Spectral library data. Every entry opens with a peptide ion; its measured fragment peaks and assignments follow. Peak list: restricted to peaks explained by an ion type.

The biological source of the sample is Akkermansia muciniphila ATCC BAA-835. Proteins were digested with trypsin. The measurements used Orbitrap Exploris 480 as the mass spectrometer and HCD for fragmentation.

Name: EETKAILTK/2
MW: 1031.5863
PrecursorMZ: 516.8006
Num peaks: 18
102.0548 28 a1+
129.1021 100 y1-H2O+
130.0860 15 y1-NH3+
147.1127 29 y1+
230.1507 16 y2-H2O+
231.0973 20 a2+
241.0801 8 b2-H2O+
248.1599 26 y2+
259.0923 14 b2+
361.2440 13 y3+
387.7578 12 y7++
507.7971 87 parent-H2O++
527.3495 9 y5-H2O+
541.2621 14 b5-H2O+
545.3660 30 y5+
559.2674 8 b5+
654.3470 18 b6-H2O+
774.5103 25 y7+
Conf.: 99%

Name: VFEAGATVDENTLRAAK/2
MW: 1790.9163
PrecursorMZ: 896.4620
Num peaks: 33
120.0807 43 imm(F)
129.1021 23 y1-H2O+
147.1125 24 y1+
219.1491 86 a2+
247.1440 90 b2+
277.1176 21 FE internal
348.1532 20 FEA internal
376.1876 60 b3+
445.2908 16 y4+
447.2234 21 b4+
504.2465 13 b5+
547.2838 11 a6+
575.2858 16 b6+
609.3262 12 y11++
658.3185 17 b7-H2O+
673.3577 23 y13++
676.3291 12 b7+
700.3687 9 y14-NH3++
708.8746 53 y14++
757.3923 15 b8-H2O+
764.3908 16 y15-H2O++
764.8955 23 y15-H2O++ 13C
846.9337 30 y16++
847.4353 43 y16++ 13C
902.5070 47 y8+
1017.5330 82 y9+
1116.6006 61 y10+
1217.6479 100 y11+
1288.6853 35 y12+
1345.7080 84 y13+
1416.7478 48 y14+
1545.7863 29 y15+
1546.7972 36 y15+ 13C
Conf.: 90%

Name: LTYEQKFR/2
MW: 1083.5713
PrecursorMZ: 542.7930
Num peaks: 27
136.0755 43 imm(Y)
175.1189 15 y1+
187.1440 29 a2+
197.1288 10 b2-H2O+
215.1390 28 b2+
237.1231 16 TY-CO internal
265.1183 11 TY internal
293.1133 6 YE internal
322.1866 13 y2+
345.1917 7 y5-H2O++
360.1931 9 b3-H2O+
427.2130 4 y6-NH3++
435.7270 46 y6++
450.2838 14 y3+
477.2442 6 y7-H2O++
533.7880 6 parent-H2O++
534.2800 5 parent-NH3++
561.3145 5 y4-NH3+
578.3401 42 y4+
689.3770 4 y5-H2O+
690.3585 5 y5-NH3+
707.3832 62 y5+
853.4248 6 y6-NH3+
870.4470 100 y6+
953.4897 4 y7-H2O+
954.4710 5 y7-NH3+
971.4933 41 y7+
Conf.: 99%

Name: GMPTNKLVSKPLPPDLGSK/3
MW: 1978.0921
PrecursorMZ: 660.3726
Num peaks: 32
129.1022 36 y1-H2O+
130.0862 5 y1-NH3+
147.1127 11 y1+
161.0745 30 a2+
171.1124 4 LG internal
183.1491 12 PL-CO internal
189.0693 8 b2+
199.1076 5 PT internal
211.1440 10 PL internal
216.1342 9 y2-H2O+
310.1393 4 PPD internal
357.1950 26 y7++
386.2400 15 y4-H2O+
404.2505 17 y4+
441.2467 12 PTNK internal
462.2631 9 y9++
554.3322 10 PTNKL internal
597.6840 42 y17+++
616.3283 13 y6+
653.3989 18 PTNKLV internal
695.3713 7 y7-H2O+
713.3828 100 y7+
742.3961 5 b7+
796.9749 7 y15++
826.4680 7 y8+
841.4618 7 b8+
847.4970 9 y16++
896.0244 43 y17++
923.5203 45 y9+
1056.5874 4 b10+
1138.6481 8 y11+
1237.7067 5 y12+
Conf.: 99%

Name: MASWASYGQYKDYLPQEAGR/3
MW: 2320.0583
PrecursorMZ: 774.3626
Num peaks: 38
101.0710 4 imm(Q)
104.0529 24 imm(M)
136.0756 13 imm(Y)
159.0916 22 imm(W)
175.0900 36 a2+
175.1181 5 y1+
203.0849 25 b2+
232.1402 4 y2+
246.1237 11 SW-CO internal
272.1061 5 b3-H2O+
274.1192 11 SW internal
290.1168 15 b3+
292.1658 4 YK internal
303.1776 8 y3+
327.1457 5 ASW-H2O internal
329.1700 16 y6++
345.1552 8 ASW internal
349.1497 5 YGQ internal
432.2240 6 y4+
458.1816 4 b4-H2O+
560.2808 6 y5+
640.3023 5 y6-NH3+
657.3318 100 y6+
762.8745 13 y13++
770.4182 16 y7+
844.4109 15 y14++
879.4053 4 y15-NH3++
887.9260 32 y15++
914.4389 5 y16-H2O++
923.4435 46 y16++
933.4801 15 y8+
1016.4861 15 y17++
1048.5055 26 y9+
1060.0050 31 y18++
1095.5251 14 y19++
1176.6001 15 y10+
1339.6661 10 y11+
1524.7424 5 y13+
Conf.: 99%